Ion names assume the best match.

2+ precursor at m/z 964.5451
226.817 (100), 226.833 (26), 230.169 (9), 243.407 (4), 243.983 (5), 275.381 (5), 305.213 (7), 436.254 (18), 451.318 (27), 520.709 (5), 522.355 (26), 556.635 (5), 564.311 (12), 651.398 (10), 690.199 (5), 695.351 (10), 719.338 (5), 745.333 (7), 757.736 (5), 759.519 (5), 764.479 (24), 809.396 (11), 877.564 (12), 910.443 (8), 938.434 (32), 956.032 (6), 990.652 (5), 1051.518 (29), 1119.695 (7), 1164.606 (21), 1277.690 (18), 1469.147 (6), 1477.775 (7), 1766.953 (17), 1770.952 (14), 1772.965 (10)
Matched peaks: 305.213 -> tag ion, 436.254 -> b1, 451.318 -> y1, 522.355 -> y2, 564.311 -> b2, 651.398 -> y3, 695.351 -> b3, 764.479 -> y4, 809.396 -> b4, 877.564 -> y5, 910.443 -> a5, 938.434 -> b5, 956.032 -> precursor-NH3^2, 990.652 -> y6, 1051.518 -> b6, 1119.695 -> y7, 1164.606 -> b7, 1277.690 -> b8, 1477.775 -> b10
Peptide matches:
  [+304.2071]-MQMNEIILEAK[+304.2071], probability 99%
Chemical formula: C72[13C]14H148N16[15N]4O24S2
Calculated mass: 1927.0768 Da
Mass error: -0.6 ppm
Share of listed intensity explained: 55%
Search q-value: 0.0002
Protein: Oligopeptide ABC transporter, ATP-binding protein (appF, Q6ML32)
Protein positions: 1-11
Precursor neutral mass: 1927.076 Da
Order taken from the database: none

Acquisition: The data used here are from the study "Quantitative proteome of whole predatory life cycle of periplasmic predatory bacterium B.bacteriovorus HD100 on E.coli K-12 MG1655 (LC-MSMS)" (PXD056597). The sample under study is from Bdellovibrio bacteriovorus HD100. The sample: strain: HD100 and K-12 MG1655; material: cell pellet; genotype: wild type; medium: Ca/HEPES buffer. Digestion was done with trypsin. Instrument for these spectra: Orbitrap Fusion Lumos.